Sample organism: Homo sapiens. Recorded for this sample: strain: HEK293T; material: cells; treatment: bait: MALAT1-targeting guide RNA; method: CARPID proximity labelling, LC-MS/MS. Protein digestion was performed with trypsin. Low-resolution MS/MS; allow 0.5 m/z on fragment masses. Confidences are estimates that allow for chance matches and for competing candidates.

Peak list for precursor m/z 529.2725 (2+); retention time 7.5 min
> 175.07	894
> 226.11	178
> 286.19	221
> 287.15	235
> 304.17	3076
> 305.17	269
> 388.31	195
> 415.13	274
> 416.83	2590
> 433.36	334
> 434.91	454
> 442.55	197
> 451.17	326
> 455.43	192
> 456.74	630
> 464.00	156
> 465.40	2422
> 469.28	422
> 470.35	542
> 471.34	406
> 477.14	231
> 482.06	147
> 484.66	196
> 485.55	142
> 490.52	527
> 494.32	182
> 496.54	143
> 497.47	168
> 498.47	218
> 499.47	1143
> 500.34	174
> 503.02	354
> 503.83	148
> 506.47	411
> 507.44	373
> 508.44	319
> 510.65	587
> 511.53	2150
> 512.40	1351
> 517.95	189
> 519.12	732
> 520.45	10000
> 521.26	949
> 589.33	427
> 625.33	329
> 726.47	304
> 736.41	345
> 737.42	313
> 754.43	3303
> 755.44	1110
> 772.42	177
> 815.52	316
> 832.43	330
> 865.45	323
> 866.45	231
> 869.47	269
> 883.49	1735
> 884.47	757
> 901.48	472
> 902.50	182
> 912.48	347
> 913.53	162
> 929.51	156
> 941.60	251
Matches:
1. KPGGEREER 99%
Molecular formula: C42H72N16O16; Calculated monoisotopic mass: 1056.5312 Da; Mass error: -0.7 ppm; Matched intensity: 63%; Bond coverage: 6 of 8; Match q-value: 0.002; Measured neutral mass: 1056.530 Da
Peak annotations:
- 520.45: precursor-H2O++
- 754.43: b7+
- 304.17: y2+
- 416.83: y7++
- 465.40: y8++
- 883.49: b8+
- 755.44: b7+ iso1
- 175.07: y1+
- 884.47: b8+ iso1
- 589.33: y4+
- 469.28: b5+
- 912.48: y8-NH3+
- 736.41: b7-H2O+
- 832.43: y7+
- 625.33: b6+
- 451.17: b5-H2O+
- 865.45: b8-H2O+
- 415.13: y3-H2O+
- 287.15: y2-NH3+
- 913.53: y8-NH3+ iso1